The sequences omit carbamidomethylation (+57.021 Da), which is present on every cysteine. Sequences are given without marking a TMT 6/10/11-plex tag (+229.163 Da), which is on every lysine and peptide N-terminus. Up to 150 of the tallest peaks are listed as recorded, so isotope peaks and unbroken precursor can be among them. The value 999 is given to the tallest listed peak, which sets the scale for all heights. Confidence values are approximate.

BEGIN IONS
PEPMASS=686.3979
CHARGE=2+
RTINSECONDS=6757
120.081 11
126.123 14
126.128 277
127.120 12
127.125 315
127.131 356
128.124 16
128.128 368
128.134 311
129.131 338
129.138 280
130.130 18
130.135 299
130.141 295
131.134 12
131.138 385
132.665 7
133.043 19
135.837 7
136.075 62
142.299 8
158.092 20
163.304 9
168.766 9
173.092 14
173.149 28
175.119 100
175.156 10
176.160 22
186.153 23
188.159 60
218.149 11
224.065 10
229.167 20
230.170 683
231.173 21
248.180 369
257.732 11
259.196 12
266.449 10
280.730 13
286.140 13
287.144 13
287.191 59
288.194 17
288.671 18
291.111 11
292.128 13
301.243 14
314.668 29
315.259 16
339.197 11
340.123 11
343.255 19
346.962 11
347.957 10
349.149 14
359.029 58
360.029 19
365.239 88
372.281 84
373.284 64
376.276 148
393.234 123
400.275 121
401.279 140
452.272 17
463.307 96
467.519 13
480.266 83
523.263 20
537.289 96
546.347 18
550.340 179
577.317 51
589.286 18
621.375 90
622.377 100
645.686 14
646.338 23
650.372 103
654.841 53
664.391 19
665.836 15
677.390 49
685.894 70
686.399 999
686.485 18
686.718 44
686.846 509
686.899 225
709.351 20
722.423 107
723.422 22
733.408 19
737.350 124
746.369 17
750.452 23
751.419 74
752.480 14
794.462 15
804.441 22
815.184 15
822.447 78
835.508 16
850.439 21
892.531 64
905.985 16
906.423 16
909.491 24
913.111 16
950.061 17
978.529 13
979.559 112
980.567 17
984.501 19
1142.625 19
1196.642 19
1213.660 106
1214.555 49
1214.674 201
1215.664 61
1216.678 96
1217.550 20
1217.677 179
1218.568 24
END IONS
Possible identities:
1) YSGLTASSK (prob. 0.99)
Modifications: only the fixed ones
Molecular formula: C55[13C]8H104N12[15N]2O19
Monoisotopic mass: 1370.7811 Da
Error: +0.1 ppm
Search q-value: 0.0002
Protein: Uncharacterized protein KIAA1143 (KIAA1143, Q96AT1)
Position in protein: 109-117
Taxon: Homo sapiens
Ion assignments:
tag reporter	126.123
tag reporter	126.128
tag reporter	127.120
tag reporter	127.125
tag reporter	127.131
tag reporter	128.124
tag reporter	128.128
tag reporter	128.134
tag reporter	129.131
tag reporter	129.138
tag reporter	130.130
tag reporter	130.135
tag reporter	130.141
tag reporter	131.134
tag reporter	131.138
imm Y	136.075
whole tag	230.170
whole tag M+1	231.173
a1	365.239
y1	376.276
b1	393.234
a2	452.272
y2	463.307
b2	480.266
b3	537.289
y3	550.340
y4	621.375
a4	622.377
b4	650.372
parent-H2O++	677.390
parent++	686.399
y5	722.423
a5	723.422
b5-H2O	733.408
b5	751.419
a6	794.462
b6-H2O	804.441
b6	822.447
y6	835.508
y7	892.531
b7	909.491
y8	979.559
y8 M+1	980.567

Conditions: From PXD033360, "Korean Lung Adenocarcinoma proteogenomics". The sample analysed here came from Homo sapiens. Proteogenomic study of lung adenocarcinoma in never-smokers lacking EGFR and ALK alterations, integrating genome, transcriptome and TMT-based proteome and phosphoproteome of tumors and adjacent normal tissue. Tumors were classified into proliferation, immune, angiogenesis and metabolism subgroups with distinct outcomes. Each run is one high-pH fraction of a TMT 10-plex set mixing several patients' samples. Sample conditions: material: lung tissue; clinical group: never-smoker lung adenocarcinoma without EGFR or ALK alteration; extract: tryptic peptides, high-pH reversed-phase fraction, global proteome; fraction: 10. Proteolysis: trypsin. Precursors were fragmented using HCD; instrument: Q Exactive.